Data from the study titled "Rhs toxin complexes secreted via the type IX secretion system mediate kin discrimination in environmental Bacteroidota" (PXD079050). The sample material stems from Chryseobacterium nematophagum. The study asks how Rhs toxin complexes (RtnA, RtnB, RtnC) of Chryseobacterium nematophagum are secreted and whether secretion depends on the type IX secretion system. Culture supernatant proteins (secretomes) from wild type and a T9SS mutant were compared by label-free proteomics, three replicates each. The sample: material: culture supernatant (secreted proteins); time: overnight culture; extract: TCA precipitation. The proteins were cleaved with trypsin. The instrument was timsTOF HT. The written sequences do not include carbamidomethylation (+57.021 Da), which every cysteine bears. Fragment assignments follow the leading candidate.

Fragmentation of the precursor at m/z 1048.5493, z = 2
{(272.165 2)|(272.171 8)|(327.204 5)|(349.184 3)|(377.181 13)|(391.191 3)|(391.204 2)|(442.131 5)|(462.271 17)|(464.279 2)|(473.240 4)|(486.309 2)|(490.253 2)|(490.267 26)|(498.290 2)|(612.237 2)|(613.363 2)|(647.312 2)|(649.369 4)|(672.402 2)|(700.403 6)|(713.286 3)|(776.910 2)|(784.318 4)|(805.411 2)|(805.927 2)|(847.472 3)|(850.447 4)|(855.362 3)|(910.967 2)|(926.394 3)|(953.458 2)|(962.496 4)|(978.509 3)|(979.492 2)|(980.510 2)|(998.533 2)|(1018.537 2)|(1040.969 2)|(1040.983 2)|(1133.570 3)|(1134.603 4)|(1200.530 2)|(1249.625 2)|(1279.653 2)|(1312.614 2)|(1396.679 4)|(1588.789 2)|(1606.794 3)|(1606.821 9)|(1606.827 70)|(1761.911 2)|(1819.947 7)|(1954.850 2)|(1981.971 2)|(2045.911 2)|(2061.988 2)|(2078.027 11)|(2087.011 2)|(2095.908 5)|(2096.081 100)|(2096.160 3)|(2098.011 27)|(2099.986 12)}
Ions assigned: y2 = 272.17, int. YGGV = 377.18, b4 = 391.20, a5 = 462.27, int. PIFD = 473.24, y4 = 486.31, b5 = 490.27, y5 = 649.37, b7 = 700.40, b8 = 847.47, y7 = 850.45, b9 = 962.50, y8 = 978.51, y10 = 1134.60, y11 = 1249.63, y12 = 1396.68, y14-H2O = 1588.79, y14 = 1606.82, y17 = 1819.95, precursor = 2096.08
Top hit: IYGGVPIFDGVQSNYTIPR
Match probability: 0.99
Formula: C97H146N24O28
Calculated monoisotopic mass: 2095.0738 Da
Mass error: +4.9 ppm
Explained intensity: 51%
Source protein: RagB/SusD family nutrient uptake outer membrane protein (D1632_13010, A0A3M7L919)
Taxon: Chryseobacterium nematophagum
Observed mass: 2095.084 Da